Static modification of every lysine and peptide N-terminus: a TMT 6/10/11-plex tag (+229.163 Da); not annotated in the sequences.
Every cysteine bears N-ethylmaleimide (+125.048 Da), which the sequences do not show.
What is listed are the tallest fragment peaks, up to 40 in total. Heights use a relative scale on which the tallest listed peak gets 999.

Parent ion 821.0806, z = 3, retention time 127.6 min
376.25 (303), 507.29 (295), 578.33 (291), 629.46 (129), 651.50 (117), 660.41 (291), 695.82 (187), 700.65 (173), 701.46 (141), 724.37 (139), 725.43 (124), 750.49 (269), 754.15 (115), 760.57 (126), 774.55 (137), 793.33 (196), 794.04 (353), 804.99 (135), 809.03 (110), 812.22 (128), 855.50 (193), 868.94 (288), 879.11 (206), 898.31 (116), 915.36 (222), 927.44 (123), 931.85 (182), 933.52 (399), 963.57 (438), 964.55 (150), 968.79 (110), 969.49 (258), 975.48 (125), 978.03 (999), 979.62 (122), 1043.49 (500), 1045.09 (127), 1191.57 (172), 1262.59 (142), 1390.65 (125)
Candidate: LGSFCLSEAGAGSDSFAMK
Certainty: confident, 99%
Formula: C102[13C]8H171N23[15N]2O34S2
Theoretical neutral mass: 2460.2071 Da
Error: +5.2 ppm
Cleavages seen: 12 of 18
Protein match: Short/branched chain specific acyl-CoA dehydrogenase, mitochondrial (Acadsb, Q9DBL1)
Residues: 171-189
Taxon: Mus musculus
Precursor neutral mass: 2460.220 Da
Order taken from the database: L1-L6, D14-S15
Identified fragments:
376.25 303 y1
507.29 295 y2
578.33 291 y3
629.46 129 ?
651.50 117 b10-H2O 2+
660.41 291 b10 2+
695.82 187 b11 2+
700.65 173 y12 2+
701.46 141 ?
724.37 139 b12 2+
725.43 124 y4
750.49 269 ?
754.15 115 ?
760.57 126 ?
774.55 137 ?
793.33 196 ?
794.04 353 ?
804.99 135 ?
809.03 110 ?
812.22 128 ?
855.50 193 ?
868.94 288 b15 2+
879.11 206 ?
898.31 116 ?
915.36 222 ?
927.44 123 y6
931.85 182 ?
933.52 399 b16-H2O 2+
963.57 438 ?
964.55 150 ?
968.79 110 ?
969.49 258 ?
975.48 125 b6
978.03 999 b17 2+
979.62 122 ?
1043.49 500 b18 2+
1045.09 127 ?
1191.57 172 b8
1262.59 142 b9
1390.65 125 b11

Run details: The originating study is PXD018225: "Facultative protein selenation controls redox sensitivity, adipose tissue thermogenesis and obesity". Species: Mus musculus. Peptides were generated by digestion with trypsin. MS/MS on LTQ Orbitrap Velos, fragmentation by CID. Fragment tolerance: 0.5 m/z.